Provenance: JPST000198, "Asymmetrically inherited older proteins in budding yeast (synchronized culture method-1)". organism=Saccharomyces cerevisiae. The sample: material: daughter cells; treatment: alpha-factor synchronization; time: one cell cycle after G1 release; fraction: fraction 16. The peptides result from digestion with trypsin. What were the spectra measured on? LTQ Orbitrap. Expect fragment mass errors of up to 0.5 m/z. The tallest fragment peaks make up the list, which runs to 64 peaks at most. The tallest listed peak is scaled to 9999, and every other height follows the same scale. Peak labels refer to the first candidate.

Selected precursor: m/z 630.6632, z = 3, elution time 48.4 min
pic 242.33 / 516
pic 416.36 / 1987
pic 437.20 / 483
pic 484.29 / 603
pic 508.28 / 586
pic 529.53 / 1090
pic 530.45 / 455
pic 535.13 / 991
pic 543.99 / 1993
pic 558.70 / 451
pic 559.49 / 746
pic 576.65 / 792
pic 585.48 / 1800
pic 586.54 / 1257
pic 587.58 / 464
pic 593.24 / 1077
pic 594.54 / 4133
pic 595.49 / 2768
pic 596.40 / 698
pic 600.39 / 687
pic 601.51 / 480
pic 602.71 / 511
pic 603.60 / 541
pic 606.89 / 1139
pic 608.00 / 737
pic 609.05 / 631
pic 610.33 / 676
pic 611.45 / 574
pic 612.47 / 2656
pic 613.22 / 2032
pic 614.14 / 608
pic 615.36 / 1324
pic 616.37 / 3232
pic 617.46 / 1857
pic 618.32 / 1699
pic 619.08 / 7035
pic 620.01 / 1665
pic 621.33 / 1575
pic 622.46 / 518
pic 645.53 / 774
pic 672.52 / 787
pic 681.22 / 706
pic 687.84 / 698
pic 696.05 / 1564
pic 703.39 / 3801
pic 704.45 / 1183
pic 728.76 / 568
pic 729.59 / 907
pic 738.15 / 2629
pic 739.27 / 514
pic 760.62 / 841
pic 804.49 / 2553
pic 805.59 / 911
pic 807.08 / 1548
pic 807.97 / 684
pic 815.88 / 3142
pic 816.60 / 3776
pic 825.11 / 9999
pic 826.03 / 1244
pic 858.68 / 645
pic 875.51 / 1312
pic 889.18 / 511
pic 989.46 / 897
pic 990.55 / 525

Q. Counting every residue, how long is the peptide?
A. 16 residues long.

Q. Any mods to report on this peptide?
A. No, there is none to report.

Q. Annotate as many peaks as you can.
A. 416.36: y(3) | 616.37: y(5) | 703.39: y(6) | 804.49: y(7) | 875.51: y(8) | 989.46: y(9) | 645.53: y(11)^2+ | 696.05: y(12)^2+ | 760.62: y(13)^2+ | 825.11: y(14)^2+ | 889.18: y(15)^2+ | 593.24: y(15)^3+ | 242.33: b(2) | 508.28: b(8)^2+ | 543.99: b(9)^2+ | 594.54: b(10)^2+ | 738.15: b(13)^2+ | 858.68: b(15)^2+ | 815.88: y(14)-18^2+ | 585.48: b(10)-18^2+ | 704.45: y(6) isotope | 805.59: y(7) isotope | 990.55: y(9) isotope

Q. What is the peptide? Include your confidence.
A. LKEETHYNATSSIIQR
Match confidence: 0.99